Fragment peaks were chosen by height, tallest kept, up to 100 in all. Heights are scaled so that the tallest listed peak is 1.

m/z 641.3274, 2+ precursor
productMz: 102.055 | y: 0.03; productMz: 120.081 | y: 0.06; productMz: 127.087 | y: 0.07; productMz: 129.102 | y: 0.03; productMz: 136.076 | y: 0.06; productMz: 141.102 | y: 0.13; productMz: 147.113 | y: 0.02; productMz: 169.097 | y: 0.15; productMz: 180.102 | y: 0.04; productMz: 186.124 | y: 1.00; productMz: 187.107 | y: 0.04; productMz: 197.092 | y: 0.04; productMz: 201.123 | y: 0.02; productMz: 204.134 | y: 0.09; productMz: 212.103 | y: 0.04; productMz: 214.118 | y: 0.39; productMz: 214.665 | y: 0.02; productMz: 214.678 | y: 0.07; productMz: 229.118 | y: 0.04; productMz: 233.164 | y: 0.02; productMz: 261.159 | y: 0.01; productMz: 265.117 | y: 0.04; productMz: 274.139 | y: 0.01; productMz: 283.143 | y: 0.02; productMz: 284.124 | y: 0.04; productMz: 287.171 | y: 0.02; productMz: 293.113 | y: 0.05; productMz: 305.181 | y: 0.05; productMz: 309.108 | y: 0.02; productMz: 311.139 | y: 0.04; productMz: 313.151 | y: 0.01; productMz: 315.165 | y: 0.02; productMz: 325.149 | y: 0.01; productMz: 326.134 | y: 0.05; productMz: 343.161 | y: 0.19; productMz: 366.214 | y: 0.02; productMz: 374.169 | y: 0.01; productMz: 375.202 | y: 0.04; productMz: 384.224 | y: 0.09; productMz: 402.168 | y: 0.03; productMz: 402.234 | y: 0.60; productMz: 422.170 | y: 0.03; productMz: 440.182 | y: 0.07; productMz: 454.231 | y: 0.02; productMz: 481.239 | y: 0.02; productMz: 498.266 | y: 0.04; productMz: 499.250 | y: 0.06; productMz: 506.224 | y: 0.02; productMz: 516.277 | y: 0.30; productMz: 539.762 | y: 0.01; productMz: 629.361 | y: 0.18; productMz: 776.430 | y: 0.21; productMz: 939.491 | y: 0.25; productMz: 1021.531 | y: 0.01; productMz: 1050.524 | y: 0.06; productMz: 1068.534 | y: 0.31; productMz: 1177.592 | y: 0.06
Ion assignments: 102.055 E immonium, 120.081 F immonium, 129.102 y1-H2O, 136.076 Y immonium, 147.113 y1, 186.124 a2, 187.107 y2-NH3, 197.092 b2-NH3, 201.123 internal VE-CO, 204.134 y2, 212.103 internal NP, 214.118 b2, 229.118 internal VE, 233.164 internal FI-CO, 261.159 internal FI, 265.117 internal EY-CO, 283.143 internal YF-CO, 287.171 y3-H2O, 293.113 internal EY, 305.181 y3, 311.139 internal YF, 313.151 internal NPT, 315.165 a3, 325.149 b3-H2O, 326.134 b3-NH3, 343.161 b3, 375.202 internal FIN, 384.224 y4-H2O, 402.234 y4, 422.170 internal EYF-H2O, 440.182 internal EYF, 498.266 y5-H2O, 499.250 y5-NH3, 506.224 b4, 516.277 y5, 629.361 y6, 776.430 y7, 939.491 y8, 1050.524 y9-H2O, 1068.534 y9
Likeliest peptide: NVEYFINPTGK, probability 0.99
Modified residues: none
Calculated monoisotopic mass: 1280.6401 Da
Precursor error: +0.1 ppm
Intensity explained: 86%
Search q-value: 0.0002
Protein match: S-adenosylmethionine synthase (metK, B9L8D3)
Protein positions: 218-228
Order not shown by the fragments: N1-V2

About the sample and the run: The sample was prepared from Nautilia sp. PV-1. Experimental condition: strain: PV-1; material: cells; genome: NZ_CP026530. Proteins were cut into peptides with trypsin. What were the spectra measured on? Q Exactive HF.